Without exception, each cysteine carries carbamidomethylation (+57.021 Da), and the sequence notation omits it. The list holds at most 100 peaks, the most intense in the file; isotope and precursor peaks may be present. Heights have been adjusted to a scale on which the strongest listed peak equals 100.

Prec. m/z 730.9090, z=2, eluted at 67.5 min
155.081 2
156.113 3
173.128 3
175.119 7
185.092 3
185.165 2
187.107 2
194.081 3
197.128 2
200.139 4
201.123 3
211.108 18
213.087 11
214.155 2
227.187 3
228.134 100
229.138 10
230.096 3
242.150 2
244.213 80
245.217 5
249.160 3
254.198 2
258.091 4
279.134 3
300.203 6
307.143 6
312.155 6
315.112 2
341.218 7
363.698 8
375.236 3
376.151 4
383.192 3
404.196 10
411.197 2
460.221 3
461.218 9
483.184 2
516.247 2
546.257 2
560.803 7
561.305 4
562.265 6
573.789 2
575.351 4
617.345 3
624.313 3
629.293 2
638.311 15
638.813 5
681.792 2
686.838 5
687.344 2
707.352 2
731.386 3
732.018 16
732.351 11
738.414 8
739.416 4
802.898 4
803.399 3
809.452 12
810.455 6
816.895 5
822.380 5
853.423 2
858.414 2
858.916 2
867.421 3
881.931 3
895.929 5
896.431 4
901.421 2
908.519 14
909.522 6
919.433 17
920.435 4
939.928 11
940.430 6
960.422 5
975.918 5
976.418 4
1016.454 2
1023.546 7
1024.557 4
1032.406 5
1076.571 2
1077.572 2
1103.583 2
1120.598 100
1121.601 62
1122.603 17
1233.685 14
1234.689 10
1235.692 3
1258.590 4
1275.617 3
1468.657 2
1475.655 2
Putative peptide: VQIPDVAYTVTVR (secure, 99%)
Chemical formula: C66H109N17O20
Theoretical neutral mass: 1459.8035 Da
Mass error: -0.0 ppm
Share of listed intensity explained: 56%
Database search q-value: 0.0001
From protein: Uncharacterized protein (EHI_059830, C4M342)
Order not fixed by the main ion series: V1-Q2, T9-V10, T11-V12
Fragment assignments:
175.12: y1
375.24: y3
575.35: y5
738.41: y6
809.45: y7
908.52: y8
1023.55: y9
1120.60: y10
560.80: y10++
1233.69: y11
617.35: y11++
228.13: b2
341.22: b3
211.11: b2-NH3
200.14: a2
173.13: int(TV-CO)
185.09: int(PD-CO)
201.12: int(TV)
213.09: int(PD)
214.16: int(QI-CO)
242.15: int(QI)
312.16: int(PDV)
383.19: int(PDVA)
546.26: int(PDVAY)
229.14: b2 M+1
561.31: y10++ M+1
739.42: y6 M+1
810.46: y7 M+1
909.52: y8 M+1
1024.56: y9 M+1
1121.60: y10 M+1
1122.60: y10 M+2
1234.69: y11 M+1
1235.69: y11 M+2

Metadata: Biological source: Entamoeba histolytica HM-1:IMSS. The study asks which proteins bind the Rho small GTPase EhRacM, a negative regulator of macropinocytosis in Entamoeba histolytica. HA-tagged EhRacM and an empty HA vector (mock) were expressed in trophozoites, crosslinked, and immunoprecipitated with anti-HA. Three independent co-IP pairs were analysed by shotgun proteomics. The sample: strain: HM-1:IMSS; material: trophozoites; genotype: empty vector (pEhEx-HA mock); treatment: DSP crosslinking; medium: BIS medium; extract: anti-HA co-immunoprecipitation eluate. The protease used was trypsin. Source instrument: Orbitrap Fusion Lumos.